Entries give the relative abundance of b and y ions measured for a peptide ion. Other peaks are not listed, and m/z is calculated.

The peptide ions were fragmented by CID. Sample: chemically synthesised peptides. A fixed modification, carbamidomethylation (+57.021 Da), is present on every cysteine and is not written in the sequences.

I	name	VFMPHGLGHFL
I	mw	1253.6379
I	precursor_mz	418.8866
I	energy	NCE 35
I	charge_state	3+
247.1441	16.00 "b(2)"
306.6518	2.00 "b(5) 2+"
378.1846	1.00 "b(3)"
390.7112	64.99 "y(7) 2+"
439.2376	34.01 "y(8) 2+"
473.2507	1.00 "y(4)"
475.2374	4.00 "b(4)"
504.7578	100.00 "y(9) 2+"
562.2789	4.00 "b(10) 2+"
578.2921	39.99 "y(10) 2+"
643.3562	5.00 "y(6)"
780.4152	1.00 "y(7)"
877.4679	4.00 "y(8)"
$$$$

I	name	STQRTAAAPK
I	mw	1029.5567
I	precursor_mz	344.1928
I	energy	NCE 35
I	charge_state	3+
147.1128	2.00 "y(1)"
189.0870	18.99 "b(2)"
193.6235	2.00 "y(4) 2+"
229.1421	1.00 "y(5) 2+"
237.1270	2.00 "b(4) 2+"
244.1656	3.00 "y(2)"
279.6659	1.00 "y(6) 2+"
287.6508	5.00 "b(5) 2+"
315.2027	10.00 "y(3)"
317.1456	3.00 "b(3)"
323.1694	34.01 "b(6) 2+"
357.7165	10.00 "y(7) 2+"
358.6879	3.00 "b(7) 2+"
386.2398	34.01 "y(4)"
394.2065	1.00 "b(8) 2+"
421.7458	100.00 "y(8) 2+"
442.7329	2.00 "b(9) 2+"
457.2769	5.00 "y(5)"
472.2696	10.00 "y(9) 2+"
473.2467	2.00 "b(4)"
558.3246	2.00 "y(6)"
$$$$

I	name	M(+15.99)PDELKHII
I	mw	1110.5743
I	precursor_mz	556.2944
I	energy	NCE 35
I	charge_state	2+
245.1860	17.20 "y(2)"
312.2156	2.15 "y(5) 2+"
360.1224	5.38 "b(3)"
382.2449	19.36 "y(3)"
434.2504	32.25 "y(7) 2+"
482.7767	9.68 "y(8) 2+"
489.1650	9.68 "b(4)"
490.7471	100.00 "b(8) 2+"
510.3398	12.90 "y(4)"
602.2490	7.53 "b(5)"
623.4239	8.60 "y(5)"
730.3440	5.38 "b(6)"
752.4665	7.53 "y(6)"
867.4935	15.05 "y(7)"
964.5462	6.45 "y(8)"
980.4870	5.38 "b(8)"
$$$$

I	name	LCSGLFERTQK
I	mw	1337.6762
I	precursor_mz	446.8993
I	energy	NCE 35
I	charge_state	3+
274.1220	8.00 "b(2)"
404.7192	2.00 "y(6) 2+"
489.7720	3.00 "y(8) 2+"
533.2880	100.00 "y(9) 2+"
613.3033	46.00 "y(10) 2+"
$$$$

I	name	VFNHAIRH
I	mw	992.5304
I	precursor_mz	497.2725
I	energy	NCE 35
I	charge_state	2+
156.0768	58.64 "y(1)"
247.1441	21.84 "b(2)"
248.6532	5.75 "y(4) 2+"
249.6266	2.30 "b(4) 2+"
312.1779	48.27 "y(2)"
317.1826	13.79 "y(5) 2+"
361.1870	12.65 "b(3)"
374.2041	100.00 "y(6) 2+"
419.7378	47.12 "b(7) 2+"
425.2619	50.59 "y(3)"
447.7383	48.27 "y(7) 2+"
569.2831	29.88 "b(5)"
633.3580	51.71 "y(5)"
682.3671	21.84 "b(6)"
747.4009	44.82 "y(6)"
838.4683	73.58 "b(7)"
894.4693	2.30 "y(7)"
$$$$

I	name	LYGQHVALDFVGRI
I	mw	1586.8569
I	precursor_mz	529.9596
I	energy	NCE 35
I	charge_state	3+
277.1547	8.00 "b(2)"
288.2030	2.00 "y(2)"
296.1843	6.00 "y(5) 2+"
345.2245	36.01 "y(3)"
349.6847	2.00 "b(6) 2+"
353.6978	2.00 "y(6) 2+"
385.2032	5.00 "b(7) 2+"
410.2398	3.00 "y(7) 2+"
441.7452	7.00 "b(8) 2+"
444.2929	27.00 "y(4)"
445.7584	8.00 "y(8) 2+"
495.2926	3.00 "y(9) 2+"
499.2587	13.00 "b(9) 2+"
563.8220	7.00 "y(10) 2+"
572.7929	22.00 "b(10) 2+"
591.3613	23.00 "y(5)"
599.2936	5.00 "b(5)"
622.3271	18.01 "b(11) 2+"
656.3621	100.00 "y(12) 2+"
698.3621	2.00 "b(6)"
706.3882	17.00 "y(6)"
728.8884	12.00 "b(13) 2+"
737.8937	26.00 "y(13) 2+"
769.3992	7.00 "b(7)"
819.4723	5.00 "y(7)"
882.4832	4.00 "b(8)"
890.5094	4.00 "y(8)"
997.5101	6.00 "b(9)"
1144.5786	3.00 "b(10)"
$$$$

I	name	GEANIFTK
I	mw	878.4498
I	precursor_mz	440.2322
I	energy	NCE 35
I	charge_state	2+
147.1128	4.00 "y(1)"
187.0713	33.01 "b(2)"
248.1605	10.00 "y(2)"
258.1085	8.00 "b(3)"
347.2001	4.00 "y(6) 2+"
372.1514	4.00 "b(4)"
395.2289	18.01 "y(3)"
411.7214	2.00 "y(7) 2+"
485.2354	8.00 "b(5)"
508.3130	8.00 "y(4)"
622.3559	20.00 "y(5)"
632.3038	5.00 "b(6)"
693.3930	100.00 "y(6)"
733.3515	6.00 "b(7)"
$$$$

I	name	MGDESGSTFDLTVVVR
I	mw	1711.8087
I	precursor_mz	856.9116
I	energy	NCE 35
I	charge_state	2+
274.1874	7.81 "y(2)"
304.0962	3.12 "b(3)"
373.2558	37.50 "y(3)"
433.1388	10.94 "b(4)"
472.3242	40.62 "y(4)"
474.7793	3.12 "y(8) 2+"
520.1708	10.94 "b(5)"
525.3031	1.56 "y(9) 2+"
573.3719	56.25 "y(5)"
577.1923	9.38 "b(6)"
597.3299	4.69 "y(11) 2+"
640.8459	4.69 "y(12) 2+"
664.2243	14.06 "b(7)"
686.4559	37.50 "y(6)"
705.3672	7.81 "y(13) 2+"
762.8807	7.81 "y(14) 2+"
765.2720	14.06 "b(8)"
791.3914	12.50 "y(15) 2+"
801.4828	76.56 "y(7)"
912.3404	14.06 "b(9)"
948.5513	84.38 "y(8)"
1027.3673	29.69 "b(10)"
1049.5990	79.69 "y(9)"
1136.6310	54.69 "y(10)"
1140.4514	17.19 "b(11)"
1193.6525	100.00 "y(11)"
1241.4990	12.50 "b(12)"
1280.6844	62.50 "y(12)"
1340.5675	20.31 "b(13)"
1409.7271	4.69 "y(13)"
1439.6359	10.94 "b(14)"
1538.7043	10.94 "b(15)"
1581.7755	1.56 "y(15)"
$$$$

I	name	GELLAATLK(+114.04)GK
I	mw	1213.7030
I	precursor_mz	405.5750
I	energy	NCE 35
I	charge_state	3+
187.0713	20.00 "b(2)"
204.1343	7.00 "y(2)"
223.6397	1.00 "y(3) 2+"
280.1818	4.00 "y(4) 2+"
300.1554	8.00 "b(3)"
330.7056	6.00 "y(5) 2+"
366.2242	4.00 "y(6) 2+"
413.2395	3.00 "b(4)"
446.2722	12.00 "y(3)"
458.2847	30.00 "y(8) 2+"
484.2766	3.00 "b(5)"
506.2953	24.00 "b(9) 2+"
514.8268	100.00 "y(9) 2+"
534.8060	1.00 "b(10) 2+"
555.3137	3.00 "b(6)"
559.3562	5.00 "y(4)"
579.3481	3.00 "y(10) 2+"
656.3614	2.00 "b(7)"
660.4039	3.00 "y(5)"
802.4781	2.00 "y(7)"
$$$$